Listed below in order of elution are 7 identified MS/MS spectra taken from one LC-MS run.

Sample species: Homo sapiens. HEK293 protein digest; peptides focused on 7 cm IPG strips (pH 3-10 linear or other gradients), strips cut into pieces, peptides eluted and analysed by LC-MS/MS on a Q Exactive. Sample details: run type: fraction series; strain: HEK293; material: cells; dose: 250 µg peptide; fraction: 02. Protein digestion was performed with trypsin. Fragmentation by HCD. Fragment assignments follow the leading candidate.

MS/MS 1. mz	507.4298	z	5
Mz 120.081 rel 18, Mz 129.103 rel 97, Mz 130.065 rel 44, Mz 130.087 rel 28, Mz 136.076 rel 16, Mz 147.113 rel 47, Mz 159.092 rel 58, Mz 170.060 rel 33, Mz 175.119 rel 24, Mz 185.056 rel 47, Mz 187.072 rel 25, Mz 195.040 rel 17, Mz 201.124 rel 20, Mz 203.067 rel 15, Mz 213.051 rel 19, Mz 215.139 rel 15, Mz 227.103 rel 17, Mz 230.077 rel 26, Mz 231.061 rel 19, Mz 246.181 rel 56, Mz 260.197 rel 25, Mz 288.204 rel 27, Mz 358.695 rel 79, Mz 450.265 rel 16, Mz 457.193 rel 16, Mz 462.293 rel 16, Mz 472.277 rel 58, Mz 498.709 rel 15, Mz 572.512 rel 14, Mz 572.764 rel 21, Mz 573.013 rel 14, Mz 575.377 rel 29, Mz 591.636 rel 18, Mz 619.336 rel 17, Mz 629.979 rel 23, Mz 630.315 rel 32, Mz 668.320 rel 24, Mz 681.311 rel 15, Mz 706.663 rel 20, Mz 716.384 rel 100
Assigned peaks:
y_1 +K	147.11
y_2 +V	246.18
y_4 +PE	472.28
y_8^2+	450.27
y_15^3+	591.64
y_16^3+ +D	629.98
y_17^3+ +D	668.32
y_18^3+ +D	706.66
b_2 +DN	230.08
y_1-18	129.10
y_1-17	130.09
b_2-17	213.05
imm W	159.09
y_16^3+ M+1	630.32
Top candidate: DNWDDDDDEKKEEAEVKPEVK - 90%
PTMs: none; Theoretical neutral mass: 2532.1140 Da; Stretches of unproven order: D1-N2, D7-E13, A14-K17, P18-E19

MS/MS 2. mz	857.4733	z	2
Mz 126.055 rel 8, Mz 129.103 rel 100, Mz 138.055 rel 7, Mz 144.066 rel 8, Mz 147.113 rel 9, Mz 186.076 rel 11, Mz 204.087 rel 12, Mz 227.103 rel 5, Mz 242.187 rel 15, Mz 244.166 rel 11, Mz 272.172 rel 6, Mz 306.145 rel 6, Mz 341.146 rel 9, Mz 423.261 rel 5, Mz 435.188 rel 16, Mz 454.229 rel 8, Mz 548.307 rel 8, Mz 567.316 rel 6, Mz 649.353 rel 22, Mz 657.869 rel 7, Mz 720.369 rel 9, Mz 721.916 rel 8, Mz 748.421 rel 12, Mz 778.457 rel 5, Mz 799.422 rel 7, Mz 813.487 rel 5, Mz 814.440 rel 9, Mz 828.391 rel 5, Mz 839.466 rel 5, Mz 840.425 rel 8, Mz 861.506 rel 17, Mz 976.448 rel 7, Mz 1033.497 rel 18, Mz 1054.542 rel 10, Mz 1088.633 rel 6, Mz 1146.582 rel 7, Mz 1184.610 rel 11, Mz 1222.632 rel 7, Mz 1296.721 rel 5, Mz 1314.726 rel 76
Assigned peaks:
y_1 +K	147.11
y_6	548.31
y_7 +T	649.35
y_8 +V	748.42
y_9 +L	861.51
y_11 +NI	1088.63
y_13 +PE	1314.73
y_13^2+	657.87
y_14^2+ +K	721.92
y_15^2+ +L	778.46
y_1-18	129.10
y_13-18	1296.72
PEN internal	341.15
PENI internal	454.23
PENIL internal	567.32
Top candidate: [+43.0058]-DLKPENILVTSGGTVK - 99%
PTMs: carbamylation on the N-terminus; Theoretical neutral mass: 1712.9309 Da; Stretches of unproven order: P4-E5, N6-I7, S11-V15

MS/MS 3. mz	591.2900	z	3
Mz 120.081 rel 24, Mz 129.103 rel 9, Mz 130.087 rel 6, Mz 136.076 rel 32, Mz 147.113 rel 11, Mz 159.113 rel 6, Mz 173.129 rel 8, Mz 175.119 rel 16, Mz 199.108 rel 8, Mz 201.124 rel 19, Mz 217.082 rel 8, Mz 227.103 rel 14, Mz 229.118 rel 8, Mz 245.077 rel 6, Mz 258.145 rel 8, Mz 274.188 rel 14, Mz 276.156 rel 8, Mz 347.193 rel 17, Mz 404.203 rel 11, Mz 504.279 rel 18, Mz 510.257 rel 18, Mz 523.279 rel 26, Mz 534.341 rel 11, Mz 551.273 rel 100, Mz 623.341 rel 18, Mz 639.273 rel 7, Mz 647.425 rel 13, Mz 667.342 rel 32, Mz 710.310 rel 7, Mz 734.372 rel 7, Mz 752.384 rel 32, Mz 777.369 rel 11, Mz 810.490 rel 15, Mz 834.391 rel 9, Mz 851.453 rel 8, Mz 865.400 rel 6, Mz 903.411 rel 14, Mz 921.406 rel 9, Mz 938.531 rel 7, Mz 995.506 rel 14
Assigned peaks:
y_1 +K	147.11
y_2 +E	276.16
y_3 +A	347.19
y_4 +Y	510.26
y_5 +L	623.34
y_6 +E	752.38
y_7 +V	851.45
y_9 +GS	995.51
b_3 +[+43.0058]-RFG	404.20
b_4 +F	551.27
b_6 +PE	777.37
b_7 +G	834.39
y_1-18	129.10
y_1-17	130.09
y_2-18	258.15
y_6-18	734.37
b_8-18	903.41
a_4	523.28
PE-28 internal	199.11
VE-28 internal	201.12
PE internal	227.10
VE internal	229.12
imm F	120.08
imm Y	136.08
Top candidate: [+43.0058]-RFGFPEGSVELYAEK - 99%
PTMs: carbamylation on the N-terminus; Theoretical neutral mass: 1770.8577 Da; Stretches of unproven order: R1-G3, P5-E6

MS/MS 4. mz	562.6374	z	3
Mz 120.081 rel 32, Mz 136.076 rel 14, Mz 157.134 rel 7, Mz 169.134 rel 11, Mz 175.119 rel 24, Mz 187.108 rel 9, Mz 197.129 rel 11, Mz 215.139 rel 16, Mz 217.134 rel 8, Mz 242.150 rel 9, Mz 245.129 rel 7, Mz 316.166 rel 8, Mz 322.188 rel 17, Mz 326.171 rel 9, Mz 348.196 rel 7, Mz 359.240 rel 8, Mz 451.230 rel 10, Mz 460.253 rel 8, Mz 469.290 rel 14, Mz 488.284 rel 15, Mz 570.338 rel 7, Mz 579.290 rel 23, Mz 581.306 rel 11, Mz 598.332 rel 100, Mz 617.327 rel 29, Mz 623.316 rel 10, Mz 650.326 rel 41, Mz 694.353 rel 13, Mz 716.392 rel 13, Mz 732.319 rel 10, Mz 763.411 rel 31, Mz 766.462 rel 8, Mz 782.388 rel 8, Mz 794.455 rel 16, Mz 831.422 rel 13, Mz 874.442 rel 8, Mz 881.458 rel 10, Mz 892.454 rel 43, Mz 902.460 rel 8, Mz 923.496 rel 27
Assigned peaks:
y_1 +R	175.12
y_2 +F	322.19
y_3 +E	451.23
y_4 +Q	579.29
y_5 +A	650.33
y_6 +L	763.41
y_7 +E	892.45
b_4	469.29
b_5 +E	598.33
b_6^2+ +P	348.20
b_7 +V	794.46
b_8 +E	923.50
y_7-18	874.44
b_5-17	581.31
a_5	570.34
a_7	766.46
PV-28 internal	169.13
PV internal	197.13
EPV internal	326.17
imm F	120.08
Top candidate: [+43.0058]-RVVAEPVELAQEFR - 99%
PTMs: carbamylation on the N-terminus; Theoretical neutral mass: 1684.8897 Da; Stretches of unproven order: R1-A4

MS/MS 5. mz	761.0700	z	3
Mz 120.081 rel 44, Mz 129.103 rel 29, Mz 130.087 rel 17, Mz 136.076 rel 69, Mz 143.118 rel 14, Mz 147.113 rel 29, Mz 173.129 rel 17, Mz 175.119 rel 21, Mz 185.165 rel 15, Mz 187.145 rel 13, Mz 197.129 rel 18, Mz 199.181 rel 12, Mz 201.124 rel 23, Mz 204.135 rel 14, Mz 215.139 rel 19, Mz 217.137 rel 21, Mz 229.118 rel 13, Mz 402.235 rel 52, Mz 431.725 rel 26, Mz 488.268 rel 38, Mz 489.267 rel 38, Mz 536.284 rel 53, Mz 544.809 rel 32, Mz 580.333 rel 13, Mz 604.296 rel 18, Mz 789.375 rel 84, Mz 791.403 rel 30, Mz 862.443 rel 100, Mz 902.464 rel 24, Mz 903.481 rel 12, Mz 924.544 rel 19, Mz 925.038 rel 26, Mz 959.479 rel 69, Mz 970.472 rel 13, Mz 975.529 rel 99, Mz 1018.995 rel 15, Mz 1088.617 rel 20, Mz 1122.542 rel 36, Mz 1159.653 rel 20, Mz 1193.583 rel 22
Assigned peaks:
y_1 +K	147.11
y_2 +G	204.14
y_4 +PT	402.24
y_5 +S	489.27
y_6 +D	604.30
y_8 +GQ	789.38
y_9 +I	902.46
y_10 +G	959.48
y_11 +Y	1122.54
y_12 +A	1193.58
b_4	536.28
b_7 +PSA	791.40
b_8 +A	862.44
b_8^2+	431.73
b_9 +L	975.53
b_9^2+	488.27
b_10 +L	1088.62
b_10^2+	544.81
b_11 +A	1159.65
b_11^2+	580.33
y_1-17	130.09
a_1	129.10
imm Y	136.08
Top candidate: [+43.0058]-LIHEPSAALLAYGIGQDSPTGK - 90%
PTMs: carbamylation on the N-terminus; Theoretical neutral mass: 2280.1750 Da; Stretches of unproven order: L1-E4, P5-A7, G15-Q16, P19-T20

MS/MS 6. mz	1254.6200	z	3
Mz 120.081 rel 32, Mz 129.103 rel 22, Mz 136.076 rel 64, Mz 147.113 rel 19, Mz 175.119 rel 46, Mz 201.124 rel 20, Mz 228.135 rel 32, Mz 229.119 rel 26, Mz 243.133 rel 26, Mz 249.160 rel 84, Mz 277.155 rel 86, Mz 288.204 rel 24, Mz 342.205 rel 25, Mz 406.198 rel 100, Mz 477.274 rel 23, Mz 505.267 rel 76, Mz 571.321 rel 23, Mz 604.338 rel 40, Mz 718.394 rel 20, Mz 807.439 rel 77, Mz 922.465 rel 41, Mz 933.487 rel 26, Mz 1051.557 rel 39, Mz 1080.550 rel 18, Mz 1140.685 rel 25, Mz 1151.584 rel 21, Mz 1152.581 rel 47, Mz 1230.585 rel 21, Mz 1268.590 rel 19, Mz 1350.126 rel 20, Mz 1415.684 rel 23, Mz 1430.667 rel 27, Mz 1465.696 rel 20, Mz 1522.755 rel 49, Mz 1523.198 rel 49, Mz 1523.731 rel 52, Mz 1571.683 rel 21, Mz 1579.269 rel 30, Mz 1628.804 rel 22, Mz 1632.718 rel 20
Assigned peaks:
y_1 +R	175.12
y_2 +L	288.20
y_6	807.44
y_7 +D	922.47
y_9 +MV	1152.58
y_11 +YD	1430.67
y_13 +SD	1632.72
y_21^2+	1230.59
y_25^2+	1465.70
y_27^2+ +LN	1579.27
y_28^2+ +V	1628.80
b_2 +YL	277.16
b_3 +E	406.20
b_4 +V	505.27
b_5 +V	604.34
y_23-17^2+	1350.13
a_2	249.16
a_4	477.27
EV-28 internal	201.12
LN internal	228.14
EV internal	229.12
LE internal	243.13
LEV internal	342.21
imm Y	136.08
Top candidate: YLEVVLNTLQQASQAQVDKSDYDMVDYLNELR at M+1 - 90%
PTMs: none; Theoretical neutral mass: 3759.8302 Da; Stretches of unproven order: Y1-L2, L6-N7, T8-Q11, A12-K19, S20-D21, Y22-D23, M24-V25, Y27-E30

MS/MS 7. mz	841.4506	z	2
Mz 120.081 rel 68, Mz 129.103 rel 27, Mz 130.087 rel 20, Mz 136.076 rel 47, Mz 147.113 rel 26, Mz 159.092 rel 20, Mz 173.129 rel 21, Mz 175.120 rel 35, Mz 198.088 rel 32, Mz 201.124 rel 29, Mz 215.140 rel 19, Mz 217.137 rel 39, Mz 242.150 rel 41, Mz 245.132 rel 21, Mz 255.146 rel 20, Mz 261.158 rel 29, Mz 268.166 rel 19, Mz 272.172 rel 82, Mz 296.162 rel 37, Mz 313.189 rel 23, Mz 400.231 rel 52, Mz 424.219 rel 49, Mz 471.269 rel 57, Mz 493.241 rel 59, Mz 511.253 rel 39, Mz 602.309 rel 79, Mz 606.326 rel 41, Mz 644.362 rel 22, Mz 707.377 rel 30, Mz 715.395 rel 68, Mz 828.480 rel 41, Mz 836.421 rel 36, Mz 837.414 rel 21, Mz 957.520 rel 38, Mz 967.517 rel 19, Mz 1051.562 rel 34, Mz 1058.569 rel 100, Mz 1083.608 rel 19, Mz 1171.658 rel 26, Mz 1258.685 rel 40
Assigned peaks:
y_1 +R	175.12
y_2 +P	272.17
y_3 +Q	400.23
y_4 +A	471.27
y_5 +M	602.31
y_6 +L	715.40
y_7 +L	828.48
y_8 +E	957.52
y_9 +T	1058.57
y_10 +L	1171.66
y_11 +S	1258.69
b_3 +[-17.0265]-QAL	296.16
b_4 +Q	424.22
b_5 +S	511.25
b_9	967.52
y_2-17	255.15
b_5-18	493.24
b_6-18	606.33
b_7-18	707.38
b_8-18	836.42
a_3	268.17
SL-28 internal	173.13
SL internal	201.12
LT internal	215.14
LM-28 internal	217.14
LQ internal	242.15
LM internal	245.13
ALQ internal	313.19
Top candidate: [-17.0265]-QALQSLTELLMAQPR - 99%
PTMs: cyclisation to pyroglutamate on the N-terminus; Theoretical neutral mass: 1680.8869 Da; Stretches of unproven order: Q1-L3